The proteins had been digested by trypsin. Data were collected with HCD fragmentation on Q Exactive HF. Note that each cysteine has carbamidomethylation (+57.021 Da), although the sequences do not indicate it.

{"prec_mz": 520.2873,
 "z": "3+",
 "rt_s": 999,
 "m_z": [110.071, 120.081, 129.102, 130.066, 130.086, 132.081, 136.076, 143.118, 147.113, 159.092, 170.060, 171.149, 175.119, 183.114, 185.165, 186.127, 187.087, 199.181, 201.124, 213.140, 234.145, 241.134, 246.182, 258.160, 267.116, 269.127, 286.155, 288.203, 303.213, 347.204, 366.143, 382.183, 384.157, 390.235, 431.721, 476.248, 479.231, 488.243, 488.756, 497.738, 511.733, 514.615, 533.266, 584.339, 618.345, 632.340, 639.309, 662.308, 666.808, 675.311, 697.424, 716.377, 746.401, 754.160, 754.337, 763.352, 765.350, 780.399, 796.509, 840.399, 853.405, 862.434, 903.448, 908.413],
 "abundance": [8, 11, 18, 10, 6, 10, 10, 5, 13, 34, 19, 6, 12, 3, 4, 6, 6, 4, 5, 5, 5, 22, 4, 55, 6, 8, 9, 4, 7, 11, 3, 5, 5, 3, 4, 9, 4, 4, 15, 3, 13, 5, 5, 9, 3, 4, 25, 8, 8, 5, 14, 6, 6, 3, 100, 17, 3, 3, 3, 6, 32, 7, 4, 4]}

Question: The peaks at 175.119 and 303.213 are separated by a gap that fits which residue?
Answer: The two peaks differ by 128.094; this matches lysine (K), residue mass 128.095.

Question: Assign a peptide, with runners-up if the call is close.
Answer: KGVAIN(+0.98)LVTEDDKR, 95%

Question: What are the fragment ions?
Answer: 175.119 y1+ +R, 303.213 y2+ +K, 533.266 y4+ +DD, 662.308 y5+ +E, 763.352 y6+ +T, 382.183 y6++, 862.434 y7+ +V, 431.721 y7++, 186.127 b2+ +KG, 584.339 b6+, 697.424 b7+ +L, 390.235 b8-NH3++, 514.615 p-NH3+++

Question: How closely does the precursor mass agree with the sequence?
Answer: From the calculated m/z, 520.2860, an error of +2.5 ppm follows.

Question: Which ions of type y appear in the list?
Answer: y1, y2, y4, y5, y6 and y7.

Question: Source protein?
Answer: RNA helicase (LOC118303936, A0A8D3DD57), residues 402 to 415; number of other genes with the same peptide: 1.

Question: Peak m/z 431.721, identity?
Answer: m/z 431.721 corresponds to y7++, i.e. the last 7 residues (VTEDDKR), charge 2+.